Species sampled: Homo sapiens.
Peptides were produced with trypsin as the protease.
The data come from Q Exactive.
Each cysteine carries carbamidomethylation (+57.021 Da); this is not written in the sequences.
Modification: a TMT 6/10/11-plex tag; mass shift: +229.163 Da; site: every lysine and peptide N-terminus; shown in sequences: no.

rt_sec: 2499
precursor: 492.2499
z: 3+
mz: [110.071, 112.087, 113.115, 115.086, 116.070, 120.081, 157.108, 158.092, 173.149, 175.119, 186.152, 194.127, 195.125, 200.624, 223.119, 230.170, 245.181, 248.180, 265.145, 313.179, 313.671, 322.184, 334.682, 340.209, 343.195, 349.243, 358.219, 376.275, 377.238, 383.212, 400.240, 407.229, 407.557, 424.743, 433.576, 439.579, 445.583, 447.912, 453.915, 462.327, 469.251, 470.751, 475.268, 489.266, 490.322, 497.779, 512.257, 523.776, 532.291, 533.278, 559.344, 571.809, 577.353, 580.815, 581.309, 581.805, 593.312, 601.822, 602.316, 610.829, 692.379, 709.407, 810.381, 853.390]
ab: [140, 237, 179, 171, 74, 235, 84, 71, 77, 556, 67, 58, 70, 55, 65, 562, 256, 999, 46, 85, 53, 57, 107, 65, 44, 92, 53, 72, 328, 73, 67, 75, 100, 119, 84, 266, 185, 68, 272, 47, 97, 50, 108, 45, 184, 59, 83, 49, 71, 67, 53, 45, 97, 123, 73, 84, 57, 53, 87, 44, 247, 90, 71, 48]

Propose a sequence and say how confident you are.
{"FISDRES[Phospho]RR": "99%"}

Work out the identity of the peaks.
cleaved tag = 230.170, y1 = 175.119, b1 = 377.238, b4 = 692.379, immonium R-NH3 = 112.087, immonium F = 120.081, b2 = 490.322, b5²⁺ = 424.743, b3 = 577.353, a1 = 349.243, y1-H2O = 157.108, y1-NH3 = 158.092, y3-H3PO4 = 400.240, y3-H3PO4²⁺ = 200.624, b3-H2O = 559.344, b8-H3PO4²⁺ = 601.822, b7-H3PO4²⁺ = 523.776, a2 = 462.327, y4-H3PO4²⁺ = 265.145, b6²⁺ = 489.266, y5-H3PO4²⁺ = 343.195

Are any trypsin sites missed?
2 skipped, after R5 and R8.